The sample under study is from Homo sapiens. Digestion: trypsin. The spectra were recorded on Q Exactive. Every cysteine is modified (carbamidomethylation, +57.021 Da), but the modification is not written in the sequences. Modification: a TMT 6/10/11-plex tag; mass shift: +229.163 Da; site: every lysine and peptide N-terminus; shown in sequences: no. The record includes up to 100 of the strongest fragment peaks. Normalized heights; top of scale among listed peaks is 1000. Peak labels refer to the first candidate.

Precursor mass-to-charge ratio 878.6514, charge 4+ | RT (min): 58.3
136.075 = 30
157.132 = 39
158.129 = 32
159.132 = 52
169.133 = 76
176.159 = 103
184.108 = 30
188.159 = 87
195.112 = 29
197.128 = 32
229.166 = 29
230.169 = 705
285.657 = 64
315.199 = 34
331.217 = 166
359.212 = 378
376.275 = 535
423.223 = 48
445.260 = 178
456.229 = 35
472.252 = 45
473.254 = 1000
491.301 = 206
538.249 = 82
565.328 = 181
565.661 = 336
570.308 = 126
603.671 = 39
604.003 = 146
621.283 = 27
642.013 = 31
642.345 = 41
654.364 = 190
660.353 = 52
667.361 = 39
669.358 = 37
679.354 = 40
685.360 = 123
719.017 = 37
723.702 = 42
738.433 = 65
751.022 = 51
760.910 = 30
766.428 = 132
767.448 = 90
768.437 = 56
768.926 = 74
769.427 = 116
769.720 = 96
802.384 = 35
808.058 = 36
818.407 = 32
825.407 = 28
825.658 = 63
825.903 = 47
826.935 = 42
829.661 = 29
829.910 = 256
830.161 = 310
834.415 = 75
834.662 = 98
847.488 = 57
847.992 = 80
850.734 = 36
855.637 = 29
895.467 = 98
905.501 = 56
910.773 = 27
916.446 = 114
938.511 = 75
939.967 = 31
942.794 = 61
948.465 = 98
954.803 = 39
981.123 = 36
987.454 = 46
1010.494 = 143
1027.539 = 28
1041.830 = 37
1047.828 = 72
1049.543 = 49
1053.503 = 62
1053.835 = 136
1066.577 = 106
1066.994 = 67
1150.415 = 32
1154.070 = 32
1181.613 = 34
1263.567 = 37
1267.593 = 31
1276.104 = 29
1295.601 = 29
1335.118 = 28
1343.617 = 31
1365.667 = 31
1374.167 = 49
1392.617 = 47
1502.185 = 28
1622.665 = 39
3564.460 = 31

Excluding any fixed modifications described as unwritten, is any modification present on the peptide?
Yes. Modification(s): phosphorylation on S8 and phosphorylation on S9.

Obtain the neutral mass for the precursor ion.
Applying (m/z − 1.00728) × 4 yields 3510.576 Da.

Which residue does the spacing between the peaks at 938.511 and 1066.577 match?
The match is glutamine (Q): gap 128.066, residue mass 128.059.

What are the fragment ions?
376.28 → y1 +K
491.30 → y2 +D
654.36 → y3 +Y
767.45 → y4 +L
938.51 → y6 +GN
1066.58 → y7 +Q
847.49 → y10^2+ +KRN
565.33 → y10^3+
603.67 → y11^3+ +D
642.01 → y12^3+ +D
359.21 → b1 +E
473.25 → b2 +N
570.31 → b3 +P
667.36 → b4 +P
766.43 → b5 +V
895.47 → b6 +E
1010.49 → b7 +D
1049.54 → y7-NH3
660.35 → y9-NH3^2+
456.23 → b2-NH3
331.22 → a1
445.26 → a2
738.43 → a5
169.13 → int PV-CO
195.11 → int PP
197.13 → int PV
423.22 → int PPVE
538.25 → int PPVED
136.08 → imm. Y
230.17 → tag ion
565.66 → y10^3+ isotope
642.35 → y12^3+ isotope
847.99 → y10^2+ isotope

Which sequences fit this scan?
ENPPVEDS[Phospho]S[Phospho]DEDDKRNQGNLYDK (confidence 0.99)

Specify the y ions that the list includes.
y1, y2, y3, y4, y6, y7, y10, y11 and y12.

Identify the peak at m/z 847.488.
What appears at m/z 847.488 is y10^2+, namely the last 10 residues (KRNQGNLYDK), charge 2+.

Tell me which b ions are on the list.
b1, b2, b3, b4, b5, b6 and b7.

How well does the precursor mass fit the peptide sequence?
The m/z should be 878.6522 in theory, so the error is -0.9 ppm.